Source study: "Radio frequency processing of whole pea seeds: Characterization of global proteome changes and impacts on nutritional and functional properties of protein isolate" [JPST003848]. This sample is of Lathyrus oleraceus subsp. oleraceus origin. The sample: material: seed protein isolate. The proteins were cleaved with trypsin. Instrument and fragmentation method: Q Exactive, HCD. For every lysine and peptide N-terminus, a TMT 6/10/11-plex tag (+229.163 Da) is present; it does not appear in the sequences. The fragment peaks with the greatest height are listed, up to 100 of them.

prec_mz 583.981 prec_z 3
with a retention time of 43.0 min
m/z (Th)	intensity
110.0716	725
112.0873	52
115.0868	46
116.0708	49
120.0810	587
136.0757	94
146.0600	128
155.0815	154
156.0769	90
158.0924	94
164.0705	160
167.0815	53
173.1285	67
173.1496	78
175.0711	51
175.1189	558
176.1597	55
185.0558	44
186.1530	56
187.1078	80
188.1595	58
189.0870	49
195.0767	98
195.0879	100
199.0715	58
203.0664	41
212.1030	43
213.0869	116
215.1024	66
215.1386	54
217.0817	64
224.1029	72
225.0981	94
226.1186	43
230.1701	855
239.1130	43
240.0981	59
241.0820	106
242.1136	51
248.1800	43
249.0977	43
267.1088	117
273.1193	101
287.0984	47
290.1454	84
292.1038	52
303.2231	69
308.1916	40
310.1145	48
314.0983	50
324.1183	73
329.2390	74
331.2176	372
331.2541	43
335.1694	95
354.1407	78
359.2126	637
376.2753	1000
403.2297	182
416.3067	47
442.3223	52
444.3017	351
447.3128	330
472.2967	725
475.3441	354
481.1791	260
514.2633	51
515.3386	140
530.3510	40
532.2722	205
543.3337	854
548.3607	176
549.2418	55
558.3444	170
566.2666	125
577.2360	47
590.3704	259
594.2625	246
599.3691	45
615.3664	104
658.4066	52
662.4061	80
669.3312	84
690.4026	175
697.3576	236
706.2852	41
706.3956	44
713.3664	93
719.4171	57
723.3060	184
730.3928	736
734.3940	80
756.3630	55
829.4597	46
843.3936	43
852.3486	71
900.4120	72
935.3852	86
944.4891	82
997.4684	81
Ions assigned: 376.2753 [y1 +K] | 475.3441 [y2 +V] | 590.3704 [y3 +D] | 719.4171 [y4 +E] | 331.2176 [b1 +T] | 444.3017 [b2 +L] | 558.3444 [b3 +N] | 615.3664 [b4 +G] | 730.3928 [b5 +D] | 829.4597 [b6 +V] | 944.4891 [b7 +D] | 713.3664 [b5-NH3] | 303.2231 [a1] | 416.3067 [a2] | 530.3510 [a3] | 287.0984 [int(NGD)] | 230.1701 [tag ion]
Hits:
#1 TLNGDVDSEDVK | 99%
Monoisotopic mass: 1748.9198 Da
Explained intensity: 30%
Backbone bonds with an ion: 11 of 11
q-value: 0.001
Residues the ladder does not order: none